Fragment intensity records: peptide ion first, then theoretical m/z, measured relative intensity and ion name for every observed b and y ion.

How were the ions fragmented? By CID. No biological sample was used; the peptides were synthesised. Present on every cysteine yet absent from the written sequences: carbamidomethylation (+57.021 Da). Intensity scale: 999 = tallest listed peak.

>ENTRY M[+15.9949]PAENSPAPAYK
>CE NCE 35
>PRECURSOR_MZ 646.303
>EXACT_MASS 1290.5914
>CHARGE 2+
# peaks
245.095 [161] b2
310.176 [146] y2
316.133 [123] b3
323.682 [7] y6^2
367.198 [2] y7^2
381.213 [105] y3
424.219 [14] y8^2
445.175 [185] b4
478.266 [999] y4
524.259 [41] y10^2
549.303 [62] y5
559.218 [133] b5
572.785 [225] y11^2
733.388 [415] y7
743.303 [8] b7
814.340 [254] b8
847.431 [540] y8
911.393 [12] b9
976.473 [543] y9
982.430 [137] b10
1047.510 [425] y10
1144.563 [63] y11
1145.493 [119] b11
//

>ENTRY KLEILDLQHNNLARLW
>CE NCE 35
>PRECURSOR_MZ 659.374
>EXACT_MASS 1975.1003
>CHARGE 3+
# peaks
205.097 [12] y1
242.186 [34] b2
273.163 [1] y4^2
299.202 [1] b5^2
318.181 [22] y2
329.705 [1] y5^2
371.229 [25] b3
386.727 [1] y6^2
413.258 [1] b7^2
443.748 [2] y7^2
474.282 [90] y3
477.287 [6] b8^2
484.313 [41] b4
512.278 [265] y8^2
545.319 [204] y4
576.307 [18] y9^2
597.397 [81] b5
602.838 [161] b10^2
632.849 [437] y10^2
658.404 [1] y5
690.363 [160] y11^2
712.424 [236] b6
716.401 [83] b12^2
746.905 [280] y12^2
751.920 [44] b13^2
772.446 [162] y6
803.447 [304] y13^2
825.508 [38] b7
829.970 [68] b14^2
867.968 [791] y14^2
886.489 [341] y7
886.513 [341] b15^2
924.510 [999] y15^2
953.567 [118] b8
1023.548 [114] y8
1090.625 [13] b9
1151.607 [23] y9
1204.668 [1] b10
1264.691 [13] y10
1318.711 [1] b11
1379.718 [8] y11
1431.795 [1] b12
1492.802 [3] y12
1605.886 [1] y13
//

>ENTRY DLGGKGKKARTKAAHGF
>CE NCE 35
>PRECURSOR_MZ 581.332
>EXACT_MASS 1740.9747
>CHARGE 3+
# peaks
166.086 [9] y1
223.108 [114] y2
229.118 [78] b2
286.140 [12] b3
343.161 [63] b4
360.167 [151] y3
392.737 [72] b8^2
428.256 [22] b9^2
431.204 [307] y4
444.246 [36] y8^2
471.256 [11] b5
506.307 [250] b10^2
528.278 [234] b6
543.812 [289] y10^2
607.859 [11] y11^2
620.878 [70] b12^2
630.336 [29] y6
636.370 [465] y12^2
700.418 [14] y13^2
728.928 [120] y14^2
757.439 [999] y15^2
760.444 [528] b15^2
784.468 [41] b8
958.522 [21] y9
1086.617 [31] y10
1271.733 [17] y12
//